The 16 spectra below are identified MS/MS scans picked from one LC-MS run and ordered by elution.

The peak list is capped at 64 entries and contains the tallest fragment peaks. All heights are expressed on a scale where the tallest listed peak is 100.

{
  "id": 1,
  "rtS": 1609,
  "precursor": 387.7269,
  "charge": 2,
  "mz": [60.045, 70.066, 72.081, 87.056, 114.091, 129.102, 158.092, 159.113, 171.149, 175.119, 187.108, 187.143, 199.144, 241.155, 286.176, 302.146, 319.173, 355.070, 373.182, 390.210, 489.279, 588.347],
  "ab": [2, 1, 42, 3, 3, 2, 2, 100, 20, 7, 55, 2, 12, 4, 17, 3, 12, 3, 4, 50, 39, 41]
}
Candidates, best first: {"SVVVAGSR": "99%"}
Fragment ions: y1 175.119; y3 319.173; y4 390.210; y5 489.279; y6 588.347; b2 187.108; b3 286.176; y1-NH3 158.092; y3-NH3 302.146; y4-NH3 373.182; a1 60.045; a2 159.113; internal-VV-CO 171.149; internal-VV 199.144; immonium V 72.081

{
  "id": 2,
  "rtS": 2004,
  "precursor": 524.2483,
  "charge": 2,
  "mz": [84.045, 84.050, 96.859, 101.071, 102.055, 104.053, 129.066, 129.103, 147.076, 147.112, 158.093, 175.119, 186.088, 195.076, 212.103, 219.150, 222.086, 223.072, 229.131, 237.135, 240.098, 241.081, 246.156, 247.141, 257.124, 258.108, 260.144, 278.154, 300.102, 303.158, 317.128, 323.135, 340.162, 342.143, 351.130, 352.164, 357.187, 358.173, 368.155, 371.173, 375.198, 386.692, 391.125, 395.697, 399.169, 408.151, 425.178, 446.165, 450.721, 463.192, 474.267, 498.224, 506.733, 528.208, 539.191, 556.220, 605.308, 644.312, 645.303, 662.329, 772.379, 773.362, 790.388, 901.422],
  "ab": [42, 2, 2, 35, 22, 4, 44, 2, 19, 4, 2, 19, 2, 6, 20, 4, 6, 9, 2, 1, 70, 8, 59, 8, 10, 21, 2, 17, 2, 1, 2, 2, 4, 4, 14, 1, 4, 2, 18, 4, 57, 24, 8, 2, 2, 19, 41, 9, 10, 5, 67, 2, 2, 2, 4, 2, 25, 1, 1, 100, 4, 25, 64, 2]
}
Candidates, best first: {"EQQGMVEAR": "99%"}
Fragment ions: y1 175.119; y2 246.156; y3 375.198; y4 474.267; y5 605.308; y5^2 303.158; y6 662.329; y7 790.388; y7^2 395.697; b2 258.108; y1-NH3 158.093; y2-NH3 229.131; y3-H2O 357.187; y6-NH3 645.303; y7-H2O 772.379; y7-NH3 773.362; y7-H2O^2 386.692; y8-NH3 901.422; y8-H2O^2 450.721; b2-H2O 240.098; b2-NH3 241.081; b3-H2O 368.155; b4-H2O 425.178; b5-H2O 556.220; a1 102.055; a3 358.173; internal-QG 186.088; internal-QQ 257.124; internal-QGM 317.128; immonium E-H2O 84.045; immonium Q 101.071; immonium M 104.053

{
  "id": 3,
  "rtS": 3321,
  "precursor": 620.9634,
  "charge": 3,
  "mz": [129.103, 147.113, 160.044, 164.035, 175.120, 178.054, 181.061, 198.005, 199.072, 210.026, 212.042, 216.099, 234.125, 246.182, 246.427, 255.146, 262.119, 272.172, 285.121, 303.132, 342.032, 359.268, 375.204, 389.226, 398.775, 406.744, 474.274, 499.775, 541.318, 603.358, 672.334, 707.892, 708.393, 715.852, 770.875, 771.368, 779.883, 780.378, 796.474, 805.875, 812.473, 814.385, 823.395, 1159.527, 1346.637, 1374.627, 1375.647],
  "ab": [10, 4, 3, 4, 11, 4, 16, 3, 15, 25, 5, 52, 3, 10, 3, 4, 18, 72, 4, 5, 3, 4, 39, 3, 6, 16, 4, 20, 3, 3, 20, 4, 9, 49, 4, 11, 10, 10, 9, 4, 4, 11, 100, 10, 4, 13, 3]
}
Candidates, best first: {"SQSQSTEDADLARAEPR": "99%"}
Fragment ions: y1 175.120; y2 272.172; y7 812.473; y7^2 406.744; y9^2 499.775; y12^2 672.334; y13^2 715.852; y14^2 779.883; y15^2 823.395; b2 216.099; b3 303.132; y2-NH3 255.146; y14-H2O^2 770.875; y14-NH3^2 771.368; y15-H2O^2 814.385; b2-NH3 199.072; b3-H2O 285.121; y14^2 isotope 780.378

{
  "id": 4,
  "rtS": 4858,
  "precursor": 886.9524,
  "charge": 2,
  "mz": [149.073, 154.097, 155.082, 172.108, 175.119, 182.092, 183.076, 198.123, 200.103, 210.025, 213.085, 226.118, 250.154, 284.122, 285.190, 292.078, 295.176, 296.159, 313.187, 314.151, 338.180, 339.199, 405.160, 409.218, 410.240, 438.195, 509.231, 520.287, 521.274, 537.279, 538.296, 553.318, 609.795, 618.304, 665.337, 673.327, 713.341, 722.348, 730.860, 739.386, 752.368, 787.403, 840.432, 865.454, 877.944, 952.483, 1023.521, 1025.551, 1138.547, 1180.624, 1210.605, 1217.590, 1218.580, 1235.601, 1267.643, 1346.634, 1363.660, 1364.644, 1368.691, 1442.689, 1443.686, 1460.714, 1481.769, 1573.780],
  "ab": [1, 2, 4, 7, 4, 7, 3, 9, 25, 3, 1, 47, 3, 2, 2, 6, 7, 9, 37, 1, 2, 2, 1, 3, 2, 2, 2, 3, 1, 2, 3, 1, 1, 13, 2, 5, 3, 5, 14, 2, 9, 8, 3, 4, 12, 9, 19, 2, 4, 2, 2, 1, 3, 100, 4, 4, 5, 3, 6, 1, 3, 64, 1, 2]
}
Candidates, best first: {"QALPQPDASLSQQAYR": "99%"}
Fragment ions: y1 175.119; y2 338.180; y3 409.218; y4 537.279; y5 665.337; y6 752.368; y7 865.454; y8 952.483; y9 1023.521; y10 1138.547; y11 1235.601; y11^2 618.304; y12 1363.660; y13 1460.714; y13^2 730.860; y14^2 787.403; b2 200.103; b3 313.187; b4 410.240; b5 538.296; y11-H2O 1217.590; y11-NH3 1218.580; y11-NH3^2 609.795; y12-NH3 1346.634; y12-H2O^2 673.327; y13-H2O 1442.689; y13-NH3 1443.686; y13-NH3^2 722.348; b2-H2O 182.092; b2-NH3 183.076; b3-H2O 295.176; b3-NH3 296.159; b5-H2O 520.287; b5-NH3 521.274; a2 172.108; a3 285.190; parent-H2O^2 877.944; internal-PQ-CO 198.123; internal-PD 213.085; internal-PQ 226.118; internal-PDA 284.122; internal-PQPD 438.195
Likely also present: MC[Carbamidomethyl]ITGGEALTGEHLQR (2+, m/z 886.92): b2 292.078; b3 405.160; y4 553.318; y6 739.386; y7 840.432; y12 1267.643; y13 1368.691; y14 1481.769

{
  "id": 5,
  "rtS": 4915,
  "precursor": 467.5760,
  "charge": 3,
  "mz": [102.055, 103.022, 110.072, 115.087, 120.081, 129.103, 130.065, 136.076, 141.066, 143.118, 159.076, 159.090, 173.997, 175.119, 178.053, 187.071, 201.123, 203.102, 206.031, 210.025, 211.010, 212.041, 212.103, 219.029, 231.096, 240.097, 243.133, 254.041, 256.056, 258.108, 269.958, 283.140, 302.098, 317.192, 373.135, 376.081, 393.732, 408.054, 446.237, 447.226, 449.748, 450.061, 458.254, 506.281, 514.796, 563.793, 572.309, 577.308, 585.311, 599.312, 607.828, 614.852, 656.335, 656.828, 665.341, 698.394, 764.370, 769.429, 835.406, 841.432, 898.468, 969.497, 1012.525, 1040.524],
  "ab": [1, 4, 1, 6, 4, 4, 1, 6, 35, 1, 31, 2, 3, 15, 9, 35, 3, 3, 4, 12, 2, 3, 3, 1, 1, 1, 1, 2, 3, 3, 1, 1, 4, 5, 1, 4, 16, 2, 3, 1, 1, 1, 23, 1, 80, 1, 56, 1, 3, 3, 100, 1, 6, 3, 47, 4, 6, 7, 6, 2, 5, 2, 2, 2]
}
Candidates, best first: {"ADADLEALREAAR": "99%"}
Fragment ions: y1 175.119; y3 317.192; y4 446.237; y7^2 393.732; y8^2 458.254; y9^2 514.796; y10^2 572.309; y11^2 607.828; y12^2 665.341; b2 187.071; b3 258.108; b4 373.135; y5-NH3 585.311; y6-NH3 698.394; y7-NH3 769.429; y8-NH3 898.468; y9-NH3^2 506.281; y10-NH3^2 563.793; y11-NH3^2 599.312; y12-H2O^2 656.335; y12-NH3^2 656.828; b3-H2O 240.097; a2 159.076; internal-LE 243.133; internal-DAD 302.098; immonium E 102.055

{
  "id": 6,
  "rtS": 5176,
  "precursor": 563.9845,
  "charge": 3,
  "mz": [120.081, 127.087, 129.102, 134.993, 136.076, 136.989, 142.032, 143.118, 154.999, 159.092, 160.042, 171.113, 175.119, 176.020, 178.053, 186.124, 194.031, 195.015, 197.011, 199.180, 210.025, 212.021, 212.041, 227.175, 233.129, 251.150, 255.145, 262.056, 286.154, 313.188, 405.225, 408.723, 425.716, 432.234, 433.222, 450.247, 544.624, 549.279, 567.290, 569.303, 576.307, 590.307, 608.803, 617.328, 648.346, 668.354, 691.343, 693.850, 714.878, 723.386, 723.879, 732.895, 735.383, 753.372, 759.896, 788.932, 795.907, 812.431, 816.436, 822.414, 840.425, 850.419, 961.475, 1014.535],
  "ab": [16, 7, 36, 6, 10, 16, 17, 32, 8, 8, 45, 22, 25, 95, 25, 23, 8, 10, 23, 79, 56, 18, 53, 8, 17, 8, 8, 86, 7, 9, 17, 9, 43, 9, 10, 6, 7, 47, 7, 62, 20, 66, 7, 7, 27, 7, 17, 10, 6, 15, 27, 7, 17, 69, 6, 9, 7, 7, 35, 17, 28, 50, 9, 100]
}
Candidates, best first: {"LLQALHPTPAVGGYPR": "99%"}
Fragment ions: y1 175.119; y5 549.279; y6 648.346; y8 816.436; y8^2 408.723; y10 1014.535; y11^2 576.307; y15^2 788.932; b2 227.175; y2-NH3 255.145; y11-H2O^2 567.290; y14-H2O^2 723.386; y14-NH3^2 723.879; a2 199.180; internal-LQA 313.188; internal-HPTP 433.222; internal-QALH 450.247; immonium Y 136.076

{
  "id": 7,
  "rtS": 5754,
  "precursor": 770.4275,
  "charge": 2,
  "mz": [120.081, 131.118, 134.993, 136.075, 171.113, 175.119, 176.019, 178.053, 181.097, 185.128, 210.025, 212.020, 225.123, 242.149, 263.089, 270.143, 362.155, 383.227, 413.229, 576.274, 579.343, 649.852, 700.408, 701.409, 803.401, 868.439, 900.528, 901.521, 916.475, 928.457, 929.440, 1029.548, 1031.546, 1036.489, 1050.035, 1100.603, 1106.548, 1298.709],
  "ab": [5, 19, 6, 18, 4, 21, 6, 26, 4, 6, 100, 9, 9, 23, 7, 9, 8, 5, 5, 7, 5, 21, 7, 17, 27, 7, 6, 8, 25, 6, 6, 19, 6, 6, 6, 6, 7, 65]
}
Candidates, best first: {"LQPTALINLQSGER": "90%"}
Fragment ions: y1 175.119; y5 576.274; y7 803.401; y8 916.475; y10 1100.603; y12 1298.709; y12^2 649.852; b2 242.149; b2-NH3 225.123; internal-PTA 270.143; internal-PTAL 383.227

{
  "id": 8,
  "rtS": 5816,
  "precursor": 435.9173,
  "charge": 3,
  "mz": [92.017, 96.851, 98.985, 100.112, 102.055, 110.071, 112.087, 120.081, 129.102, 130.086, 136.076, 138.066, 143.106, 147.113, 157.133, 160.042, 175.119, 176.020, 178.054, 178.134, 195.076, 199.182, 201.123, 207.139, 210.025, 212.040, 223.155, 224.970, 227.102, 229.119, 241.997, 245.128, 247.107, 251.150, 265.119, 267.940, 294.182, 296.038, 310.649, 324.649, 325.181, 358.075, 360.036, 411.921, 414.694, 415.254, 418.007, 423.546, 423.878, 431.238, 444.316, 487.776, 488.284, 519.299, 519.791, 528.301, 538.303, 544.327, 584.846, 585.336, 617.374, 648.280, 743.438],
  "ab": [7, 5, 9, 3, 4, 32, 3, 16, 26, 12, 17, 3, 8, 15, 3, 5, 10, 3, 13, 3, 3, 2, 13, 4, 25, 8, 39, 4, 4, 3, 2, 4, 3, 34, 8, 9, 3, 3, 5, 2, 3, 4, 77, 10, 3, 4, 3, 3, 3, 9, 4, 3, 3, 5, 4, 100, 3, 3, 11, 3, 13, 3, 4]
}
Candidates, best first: {"HLPEISQGLRR": "85%"}
Fragment ions: y1 175.119; y7^2 415.254; y9^2 528.301; y10^2 584.846; b2 251.150; y9-H2O^2 519.299; y9-NH3^2 519.791; a2 223.155; immonium E 102.055; immonium H 110.071; immonium R-NH3 112.087

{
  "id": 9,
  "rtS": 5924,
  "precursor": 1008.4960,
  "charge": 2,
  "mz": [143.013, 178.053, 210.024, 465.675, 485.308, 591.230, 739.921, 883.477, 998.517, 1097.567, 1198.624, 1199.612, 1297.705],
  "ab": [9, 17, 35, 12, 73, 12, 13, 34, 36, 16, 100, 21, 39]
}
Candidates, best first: {"AFDEQQVTVDFNHPLAGK": "90%"}
Fragment ions: y5 485.308; y8 883.477; y9 998.517; y10 1097.567; y11 1198.624; y12 1297.705; b5 591.230

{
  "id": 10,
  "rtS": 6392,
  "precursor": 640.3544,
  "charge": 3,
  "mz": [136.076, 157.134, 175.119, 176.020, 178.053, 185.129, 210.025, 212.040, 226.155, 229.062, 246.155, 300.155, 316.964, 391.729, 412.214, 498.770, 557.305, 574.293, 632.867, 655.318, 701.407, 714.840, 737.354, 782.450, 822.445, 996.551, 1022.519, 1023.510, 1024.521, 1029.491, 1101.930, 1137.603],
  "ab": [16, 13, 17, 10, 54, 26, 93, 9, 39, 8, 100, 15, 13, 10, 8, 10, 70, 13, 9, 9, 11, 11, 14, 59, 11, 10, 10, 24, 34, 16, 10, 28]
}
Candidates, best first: {"IADAFHAQGLLPKPVDAR": "99%"}
Fragment ions: y1 175.119; y2 246.155; y5 557.305; y7 782.450; y7^2 391.729; y12^2 632.867; y13^2 701.407; b2 185.129; b3 300.155; b6 655.318; b10 1024.521; b11 1137.603; a2 157.134; internal-PK 226.155

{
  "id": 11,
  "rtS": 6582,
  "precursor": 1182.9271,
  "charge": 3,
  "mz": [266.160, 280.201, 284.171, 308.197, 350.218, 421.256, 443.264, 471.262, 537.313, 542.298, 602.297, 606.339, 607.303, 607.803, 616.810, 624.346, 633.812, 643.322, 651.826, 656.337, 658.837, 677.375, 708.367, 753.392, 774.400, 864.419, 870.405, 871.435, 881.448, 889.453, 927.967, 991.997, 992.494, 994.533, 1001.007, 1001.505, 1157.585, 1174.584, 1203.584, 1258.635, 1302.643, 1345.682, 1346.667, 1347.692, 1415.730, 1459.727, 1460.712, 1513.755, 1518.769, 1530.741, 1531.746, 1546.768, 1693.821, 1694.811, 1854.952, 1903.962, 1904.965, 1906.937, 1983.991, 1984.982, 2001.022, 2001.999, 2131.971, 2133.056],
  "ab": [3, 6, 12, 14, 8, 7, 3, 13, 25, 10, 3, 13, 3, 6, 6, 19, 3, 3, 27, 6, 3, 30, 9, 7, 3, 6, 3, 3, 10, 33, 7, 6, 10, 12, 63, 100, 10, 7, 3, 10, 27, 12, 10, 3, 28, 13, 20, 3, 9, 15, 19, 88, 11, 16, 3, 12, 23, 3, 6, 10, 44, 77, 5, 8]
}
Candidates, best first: {"VIHAGQAPDPSTGAIMPPIYANSTYIQESPGVHK": "99%"}
Fragment ions: y2 284.171; y5 537.313; y6 624.346; y7 753.392; y8 881.448; y9 994.533; y10 1157.585; y11 1258.635; y12 1345.682; y13 1459.727; y14 1530.741; y15 1693.821; y17 1903.962; y18 2001.022; y18^2 1001.007; b3 350.218; b4 421.256; b6 606.339; b7 677.375; b9 889.453; b12 1174.584; b14 1302.643; b14^2 651.826; b15 1415.730; b15^2 708.367; b16 1546.768; y2-H2O 266.160; y8-NH3 864.419; y18-NH3 1983.991; y18-H2O^2 991.997; y18-NH3^2 992.494; b9-H2O 871.435; b13-H2O^2 607.303; a16 1518.769; internal-PPI 308.197; internal-PPIY 471.262; internal-PPIYA 542.298; internal-PPIYAN 656.337; y18^2 isotope 1001.505; y14 isotope 1531.746; y15 isotope 1694.811; y17 isotope 1904.965; y18-NH3 isotope 1984.982

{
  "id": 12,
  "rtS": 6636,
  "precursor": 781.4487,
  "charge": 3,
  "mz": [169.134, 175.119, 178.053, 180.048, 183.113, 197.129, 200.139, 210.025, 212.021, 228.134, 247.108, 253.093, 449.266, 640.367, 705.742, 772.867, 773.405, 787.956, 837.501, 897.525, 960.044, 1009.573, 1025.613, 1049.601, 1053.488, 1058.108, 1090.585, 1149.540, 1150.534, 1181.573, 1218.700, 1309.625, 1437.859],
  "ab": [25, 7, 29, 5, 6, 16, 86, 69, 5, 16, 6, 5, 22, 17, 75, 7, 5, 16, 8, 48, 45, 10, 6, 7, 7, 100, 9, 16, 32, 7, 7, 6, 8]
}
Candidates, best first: {"NIPVGSTVHGIELKPGKGAQIAR": "90%"}
Fragment ions: y1 175.119; y9 897.525; y9^2 449.266; y10 1025.613; y14 1437.859; y15^2 787.956; y16^2 837.501; y19^2 960.044; y20^2 1009.573; y21^2 1058.108; y21^3 705.742; b2 228.134; y21-NH3^2 1049.601; a2 200.139; internal-PV-CO 169.134; internal-PV 197.129

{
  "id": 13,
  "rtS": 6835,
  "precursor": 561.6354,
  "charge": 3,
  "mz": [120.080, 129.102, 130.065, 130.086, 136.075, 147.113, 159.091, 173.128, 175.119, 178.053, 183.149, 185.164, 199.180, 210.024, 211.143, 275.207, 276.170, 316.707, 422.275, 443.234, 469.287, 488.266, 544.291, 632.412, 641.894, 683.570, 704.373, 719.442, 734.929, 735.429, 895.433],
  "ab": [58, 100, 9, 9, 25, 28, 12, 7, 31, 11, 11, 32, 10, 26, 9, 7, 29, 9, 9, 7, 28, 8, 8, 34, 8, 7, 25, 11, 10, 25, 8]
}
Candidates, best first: {"FKGTTWDQSPIFKK": "90%"}
Fragment ions: y1 147.113; y2 275.207; y3 422.275; y5 632.412; y5^2 316.707; y6 719.442; b2 276.170; y1-H2O 129.102; y1-NH3 130.086; immonium F 120.080; immonium W 159.091

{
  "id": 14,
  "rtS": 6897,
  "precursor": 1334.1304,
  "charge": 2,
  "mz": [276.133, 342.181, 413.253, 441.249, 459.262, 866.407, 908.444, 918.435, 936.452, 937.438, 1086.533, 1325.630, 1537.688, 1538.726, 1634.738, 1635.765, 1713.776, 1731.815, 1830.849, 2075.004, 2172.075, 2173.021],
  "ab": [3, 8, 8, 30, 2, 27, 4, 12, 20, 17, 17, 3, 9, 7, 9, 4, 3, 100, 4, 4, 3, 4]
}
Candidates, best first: {"SSYGTPPFVPPGPSPYVGPGMQEYR": "90%"}
Fragment ions: y8 937.438; y14 1537.688; y15 1634.738; y16 1731.815; y16^2 866.407; y17 1830.849; y19 2075.004; y20 2172.075; y20^2 1086.533; b9 936.452; y16-H2O 1713.776; b9-H2O 918.435; parent-NH3^2 1325.630; internal-PPF 342.181; internal-PPFV 441.249

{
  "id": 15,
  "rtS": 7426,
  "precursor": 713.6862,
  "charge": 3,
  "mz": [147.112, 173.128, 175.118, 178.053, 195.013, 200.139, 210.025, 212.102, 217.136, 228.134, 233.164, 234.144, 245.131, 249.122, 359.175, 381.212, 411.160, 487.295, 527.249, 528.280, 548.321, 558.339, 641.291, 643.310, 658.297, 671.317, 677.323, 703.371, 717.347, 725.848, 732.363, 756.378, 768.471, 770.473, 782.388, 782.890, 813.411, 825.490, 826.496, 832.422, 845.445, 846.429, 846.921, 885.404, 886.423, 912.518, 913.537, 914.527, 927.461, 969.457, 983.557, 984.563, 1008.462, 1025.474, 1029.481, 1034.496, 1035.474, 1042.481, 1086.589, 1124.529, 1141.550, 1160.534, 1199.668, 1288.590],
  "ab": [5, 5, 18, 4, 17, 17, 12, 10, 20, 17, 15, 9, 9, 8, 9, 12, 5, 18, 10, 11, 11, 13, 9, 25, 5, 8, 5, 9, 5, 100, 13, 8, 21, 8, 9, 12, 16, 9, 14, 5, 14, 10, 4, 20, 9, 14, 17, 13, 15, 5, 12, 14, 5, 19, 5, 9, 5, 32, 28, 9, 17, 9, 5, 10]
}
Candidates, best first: {"MINPNSVEIVDNGLDFFSK": "99%"}
Fragment ions: y1 147.112; y2 234.144; y3 381.212; y4 528.280; y5 643.310; y7 813.411; y8 927.461; y9 1042.481; y10 1141.550; b2 245.131; b3 359.175; b8 885.404; y10-NH3 1124.529; a2 217.136; internal-PNSVE 527.249

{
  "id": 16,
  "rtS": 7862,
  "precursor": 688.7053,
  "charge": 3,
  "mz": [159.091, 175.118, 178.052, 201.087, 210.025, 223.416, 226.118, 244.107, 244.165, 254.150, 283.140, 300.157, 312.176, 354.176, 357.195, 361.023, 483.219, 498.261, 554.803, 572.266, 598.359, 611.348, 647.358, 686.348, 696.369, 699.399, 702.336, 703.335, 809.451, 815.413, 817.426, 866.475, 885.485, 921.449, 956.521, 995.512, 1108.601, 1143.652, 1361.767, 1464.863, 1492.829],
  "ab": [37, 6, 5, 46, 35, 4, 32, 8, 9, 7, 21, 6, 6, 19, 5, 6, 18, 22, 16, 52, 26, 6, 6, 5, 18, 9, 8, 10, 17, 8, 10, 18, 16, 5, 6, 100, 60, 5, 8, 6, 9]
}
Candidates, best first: {"RPELAELGELLASLPQGAEA": "90%"}
Fragment ions: y6 572.266; y10 956.521; b6 696.369; b7 809.451; b8 866.475; b9 995.512; b9^2 498.261; b10 1108.601; b10^2 554.803; b11^2 611.348; b14 1492.829; y2-H2O 201.087; internal-PQ 226.118; internal-PQG 283.140; internal-ELG 300.157; internal-PQGA 354.176; internal-PQGAE 483.219
Likely also present: WGLLTDDMSNLLDFQHR (3+, m/z 687.67): y1 175.118; b2 244.107; y2 312.176; b3 357.195; b6 686.348; y5 702.336; y6 815.413

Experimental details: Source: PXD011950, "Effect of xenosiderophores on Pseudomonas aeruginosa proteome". Derived from Pseudomonas aeruginosa PAO1. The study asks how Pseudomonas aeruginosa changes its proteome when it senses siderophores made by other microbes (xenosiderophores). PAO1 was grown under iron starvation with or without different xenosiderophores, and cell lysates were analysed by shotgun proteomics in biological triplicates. Sample conditions: strain: PAO1; material: cell lysate; medium: iron-starvation medium. Enzymatic digestion was performed using trypsin. The spectra were recorded on Q Exactive.